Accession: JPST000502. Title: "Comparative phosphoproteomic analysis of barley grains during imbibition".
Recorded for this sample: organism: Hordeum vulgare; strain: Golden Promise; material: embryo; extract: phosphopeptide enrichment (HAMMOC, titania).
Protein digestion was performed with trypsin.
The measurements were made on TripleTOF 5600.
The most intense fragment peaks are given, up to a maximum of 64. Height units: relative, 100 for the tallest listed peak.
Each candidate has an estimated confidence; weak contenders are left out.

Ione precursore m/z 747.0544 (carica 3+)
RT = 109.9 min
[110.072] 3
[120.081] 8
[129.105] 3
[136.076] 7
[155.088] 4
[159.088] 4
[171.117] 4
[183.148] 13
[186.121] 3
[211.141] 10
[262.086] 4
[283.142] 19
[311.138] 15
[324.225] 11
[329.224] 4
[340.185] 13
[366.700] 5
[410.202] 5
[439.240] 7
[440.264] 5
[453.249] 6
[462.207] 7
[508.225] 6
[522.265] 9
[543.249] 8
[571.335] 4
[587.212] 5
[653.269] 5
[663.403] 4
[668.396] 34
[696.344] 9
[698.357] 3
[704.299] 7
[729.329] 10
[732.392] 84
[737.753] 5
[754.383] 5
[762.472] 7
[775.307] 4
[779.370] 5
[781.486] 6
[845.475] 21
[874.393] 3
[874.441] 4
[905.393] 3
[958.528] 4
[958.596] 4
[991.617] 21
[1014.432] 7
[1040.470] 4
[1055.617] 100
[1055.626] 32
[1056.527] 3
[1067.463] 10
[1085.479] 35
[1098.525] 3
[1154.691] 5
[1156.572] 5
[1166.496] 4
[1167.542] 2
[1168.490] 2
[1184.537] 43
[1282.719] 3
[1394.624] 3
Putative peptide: FYVASQTC[Carbamidomethyl]GAVPLLPIEVM[Oxidation]K, probability 0.99
Chemical formula: C102H163N23O29S2; Theoretical neutral mass: 2238.1428 Da; Precursor mass error: -0.7 ppm; Explained intensity: 68%; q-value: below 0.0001; Observed mass: 2238.141 Da
Fragment ions: 1055.617: y9 | 732.392: y6 | 1184.537: b11 | 1085.479: b10 | 668.396: y6-CH4SO | 991.617: y9-CH4SO | 845.475: y7 | 283.142: a2 | 311.138: b2 | 340.185: PIE internal | 324.225: PLL internal | 1067.463: b10-H2O | 522.265: y4 | 696.344: b6 | 120.081: imm. F | 136.076: imm. Y | 1014.432: b9 | 366.700: y6++ | 410.202: b3 | 1154.691: y10 | 779.370: b7-H2O | 663.403: PLLPIE internal | 262.086: TC[Carbamidomethyl] internal | 1282.719: y12